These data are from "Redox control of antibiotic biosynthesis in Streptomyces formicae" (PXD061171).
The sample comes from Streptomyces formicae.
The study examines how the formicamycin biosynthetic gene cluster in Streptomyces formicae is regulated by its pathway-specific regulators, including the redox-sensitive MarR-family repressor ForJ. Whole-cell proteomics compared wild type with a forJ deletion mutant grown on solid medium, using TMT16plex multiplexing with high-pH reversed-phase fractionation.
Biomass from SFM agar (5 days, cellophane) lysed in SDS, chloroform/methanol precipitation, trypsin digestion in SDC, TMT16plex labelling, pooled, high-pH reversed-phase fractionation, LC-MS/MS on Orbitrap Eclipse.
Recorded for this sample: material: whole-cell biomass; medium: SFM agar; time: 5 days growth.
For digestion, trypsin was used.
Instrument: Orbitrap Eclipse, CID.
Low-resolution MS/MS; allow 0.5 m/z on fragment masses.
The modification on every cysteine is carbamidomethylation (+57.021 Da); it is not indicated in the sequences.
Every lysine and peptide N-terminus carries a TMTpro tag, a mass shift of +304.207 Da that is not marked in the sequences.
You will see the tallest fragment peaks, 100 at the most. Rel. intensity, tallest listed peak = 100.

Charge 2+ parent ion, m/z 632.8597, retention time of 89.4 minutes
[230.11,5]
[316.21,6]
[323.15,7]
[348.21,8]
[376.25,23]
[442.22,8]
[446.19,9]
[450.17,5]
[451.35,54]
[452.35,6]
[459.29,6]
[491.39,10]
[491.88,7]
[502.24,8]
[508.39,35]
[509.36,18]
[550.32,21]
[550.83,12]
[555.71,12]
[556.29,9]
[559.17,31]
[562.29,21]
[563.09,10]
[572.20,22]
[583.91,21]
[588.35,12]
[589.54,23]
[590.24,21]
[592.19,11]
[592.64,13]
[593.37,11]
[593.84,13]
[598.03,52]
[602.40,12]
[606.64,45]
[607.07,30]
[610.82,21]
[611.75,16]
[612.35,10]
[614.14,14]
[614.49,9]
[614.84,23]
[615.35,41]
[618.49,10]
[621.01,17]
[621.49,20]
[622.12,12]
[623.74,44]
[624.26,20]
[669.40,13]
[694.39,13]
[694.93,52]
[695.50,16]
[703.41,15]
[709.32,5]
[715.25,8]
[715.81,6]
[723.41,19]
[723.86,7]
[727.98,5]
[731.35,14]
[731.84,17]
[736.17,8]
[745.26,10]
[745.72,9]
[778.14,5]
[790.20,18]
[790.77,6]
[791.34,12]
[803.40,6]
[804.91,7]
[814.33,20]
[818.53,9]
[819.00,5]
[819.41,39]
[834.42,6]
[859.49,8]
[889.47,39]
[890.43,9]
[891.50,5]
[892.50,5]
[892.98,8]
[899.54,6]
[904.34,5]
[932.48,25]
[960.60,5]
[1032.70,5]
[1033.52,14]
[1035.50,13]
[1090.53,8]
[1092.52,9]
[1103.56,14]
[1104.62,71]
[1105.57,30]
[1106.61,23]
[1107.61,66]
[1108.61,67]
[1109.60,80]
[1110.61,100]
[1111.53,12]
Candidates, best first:
1. AWAWLTGR 0.90
Modified residues: only the fixed ones; Chemical formula: C54[13C]7H90N14[15N]2O13; Calculated mass: 1263.7049 Da; Error: -0.0 ppm; Cleavages seen: 6 of 7; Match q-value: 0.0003
Fragment matches: 623.74 is prec-H2O(2+); 615.35 is b3-H2O; 819.41 is b4; 889.47 is y7; 932.48 is b5; 376.25 is b1; 562.29 is b2; 703.41 is y6; 1033.52 is b6; 563.09 is b2 isotope; 890.43 is y7 isotope; 446.19 is y4; 348.21 is a1; 1090.53 is b7; 316.21 is y3-NH3